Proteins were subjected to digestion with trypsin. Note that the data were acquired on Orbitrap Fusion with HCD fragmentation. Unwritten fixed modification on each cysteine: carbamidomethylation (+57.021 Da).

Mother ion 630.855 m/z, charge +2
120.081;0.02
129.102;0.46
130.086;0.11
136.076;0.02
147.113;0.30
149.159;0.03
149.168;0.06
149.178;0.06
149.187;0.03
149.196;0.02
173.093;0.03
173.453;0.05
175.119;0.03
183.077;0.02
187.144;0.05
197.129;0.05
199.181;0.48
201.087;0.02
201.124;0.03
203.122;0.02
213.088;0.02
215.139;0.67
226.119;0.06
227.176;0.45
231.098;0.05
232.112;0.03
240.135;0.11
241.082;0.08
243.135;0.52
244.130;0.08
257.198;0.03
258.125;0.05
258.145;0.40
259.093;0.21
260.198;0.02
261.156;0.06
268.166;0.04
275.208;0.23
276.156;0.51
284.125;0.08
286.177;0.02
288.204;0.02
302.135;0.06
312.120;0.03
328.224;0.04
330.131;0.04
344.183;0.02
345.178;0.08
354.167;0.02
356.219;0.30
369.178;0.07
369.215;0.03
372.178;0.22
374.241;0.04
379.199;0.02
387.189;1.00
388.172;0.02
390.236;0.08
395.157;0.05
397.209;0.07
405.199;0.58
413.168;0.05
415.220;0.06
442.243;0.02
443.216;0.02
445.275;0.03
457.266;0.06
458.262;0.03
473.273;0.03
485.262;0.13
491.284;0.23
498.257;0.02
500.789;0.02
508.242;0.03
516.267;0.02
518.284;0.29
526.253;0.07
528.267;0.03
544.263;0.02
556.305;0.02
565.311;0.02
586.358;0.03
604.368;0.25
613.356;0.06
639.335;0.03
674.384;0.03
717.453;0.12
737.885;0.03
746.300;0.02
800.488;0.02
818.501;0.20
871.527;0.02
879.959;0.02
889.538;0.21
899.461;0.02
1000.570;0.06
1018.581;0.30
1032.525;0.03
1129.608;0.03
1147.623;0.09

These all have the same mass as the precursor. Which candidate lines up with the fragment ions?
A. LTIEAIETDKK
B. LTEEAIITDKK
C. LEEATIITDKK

Answer: C (LEEATIITDKK). Matched ions (b and y): 8 for A, 10 for B and 15 for C.

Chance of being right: 99%
Annotated peaks:
129.102 → y1-18
130.086 → y1-17
147.113 → y1
215.139 → a2
243.135 → b2
257.198 → y2-18
268.166 → internal-ATI-18
275.208 → y2
284.125 → internal-EAT-18
286.177 → internal-ATI
302.135 → internal-EAT
312.120 → internal-EEA-18
328.224 → internal-TII
330.131 → internal-EEA
344.183 → a3
345.178 → internal-TDK
354.167 → b3-18
372.178 → b3
390.236 → y3
415.220 → a4
443.216 → b4
445.275 → y8^2+
458.262 → internal-ITDK
473.273 → y4-18
491.284 → y4
500.789 → y9-18^2+
516.267 → a5
526.253 → b5-18
544.263 → b5
565.311 → y10-18^2+
586.358 → y5-18
604.368 → y5
639.335 → b6-18
717.453 → y6
800.488 → y7-18
818.501 → y7
871.527 → y8-18
889.538 → y8
1000.570 → y9-18
1018.581 → y9
1129.608 → y10-18
1147.623 → y10